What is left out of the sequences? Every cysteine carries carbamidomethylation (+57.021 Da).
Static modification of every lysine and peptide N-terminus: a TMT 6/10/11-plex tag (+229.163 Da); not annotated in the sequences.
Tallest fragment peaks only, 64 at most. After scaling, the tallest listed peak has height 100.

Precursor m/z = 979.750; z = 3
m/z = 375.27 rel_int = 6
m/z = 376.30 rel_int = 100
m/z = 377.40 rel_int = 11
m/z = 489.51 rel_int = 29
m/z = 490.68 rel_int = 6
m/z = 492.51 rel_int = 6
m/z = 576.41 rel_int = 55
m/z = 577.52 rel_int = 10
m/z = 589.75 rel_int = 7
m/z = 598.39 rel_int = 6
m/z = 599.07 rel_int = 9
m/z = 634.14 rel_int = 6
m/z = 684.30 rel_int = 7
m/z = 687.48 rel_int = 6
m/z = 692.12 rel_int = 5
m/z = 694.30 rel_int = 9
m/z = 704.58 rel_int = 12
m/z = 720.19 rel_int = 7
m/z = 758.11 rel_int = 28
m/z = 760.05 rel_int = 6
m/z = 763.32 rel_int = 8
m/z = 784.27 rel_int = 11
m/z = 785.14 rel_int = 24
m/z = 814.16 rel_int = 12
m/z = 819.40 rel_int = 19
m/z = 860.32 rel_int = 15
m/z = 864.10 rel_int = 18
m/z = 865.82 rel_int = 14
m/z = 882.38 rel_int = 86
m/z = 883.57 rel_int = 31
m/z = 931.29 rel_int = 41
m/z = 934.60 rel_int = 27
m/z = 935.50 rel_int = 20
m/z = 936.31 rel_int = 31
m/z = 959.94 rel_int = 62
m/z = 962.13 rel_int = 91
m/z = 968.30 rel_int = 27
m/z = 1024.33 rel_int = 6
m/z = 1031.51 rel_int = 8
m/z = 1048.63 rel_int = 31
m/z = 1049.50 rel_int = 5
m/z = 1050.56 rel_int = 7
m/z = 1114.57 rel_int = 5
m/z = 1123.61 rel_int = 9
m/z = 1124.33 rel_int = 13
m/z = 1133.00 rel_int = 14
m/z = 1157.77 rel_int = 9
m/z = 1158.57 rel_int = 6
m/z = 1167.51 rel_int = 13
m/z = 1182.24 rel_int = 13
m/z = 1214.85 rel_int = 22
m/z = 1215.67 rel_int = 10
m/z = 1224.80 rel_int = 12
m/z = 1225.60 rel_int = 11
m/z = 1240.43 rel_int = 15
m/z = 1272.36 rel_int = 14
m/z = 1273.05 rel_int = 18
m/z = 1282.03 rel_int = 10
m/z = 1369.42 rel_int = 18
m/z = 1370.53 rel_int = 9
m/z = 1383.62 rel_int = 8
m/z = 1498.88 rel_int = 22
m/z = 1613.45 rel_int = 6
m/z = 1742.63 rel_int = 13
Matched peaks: 376.30 = y1, 489.51 = y2, 576.41 = y3, 704.58 = y4, 819.40 = y5, 934.60 = y6, 1048.63 = y7, 598.39 = y8^2, 720.19 = y10^2, 785.14 = y11^2, 931.29 = y13^2, 1214.85 = y18^2, 684.30 = b4, 1240.43 = b8, 1369.42 = b9, 1613.45 = b11, 1742.63 = b12, 1224.80 = b18^2, 687.48 = y4-NH3, 1031.51 = y7-NH3, 882.38 = b6-H3PO4, 936.31 = b13-H2O^2, 377.40 = y1+i, 490.68 = y2+i, 577.52 = y3+i, 883.57 = b6-H3PO4+i, 935.50 = y6+i, 1049.50 = y7+i, 1370.53 = b9+i
Peptide candidates:
1. LS[Phospho]SSS[Phospho]EPYEEDEFNDDQSIK (very low)
2. LSS[Phospho]SS[Phospho]EPYEEDEFNDDQSIK (very low)
3. LSSS[Phospho]S[Phospho]EPYEEDEFNDDQSIK (very low)
4. LSS[Phospho]S[Phospho]SEPYEEDEFNDDQSIK (very low)
Precursor neutral mass: 2936.228 Da

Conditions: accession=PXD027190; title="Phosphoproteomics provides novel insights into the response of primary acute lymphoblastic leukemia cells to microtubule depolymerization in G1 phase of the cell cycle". Sample: Homo sapiens. Sample details: strain: ALL-5 primary acute lymphoblastic leukemia cells; material: cells (G1 phase, elutriated); health: acute lymphoblastic leukemia; medium: Iscove's Modified Dulbecco's Medium with supplements; extract: phosphopeptide enriched (TiO2 and Fe-NTA). Protease: trypsin. The data come from Orbitrap Fusion Lumos. MS2 resolution: low (0.5 m/z tolerance).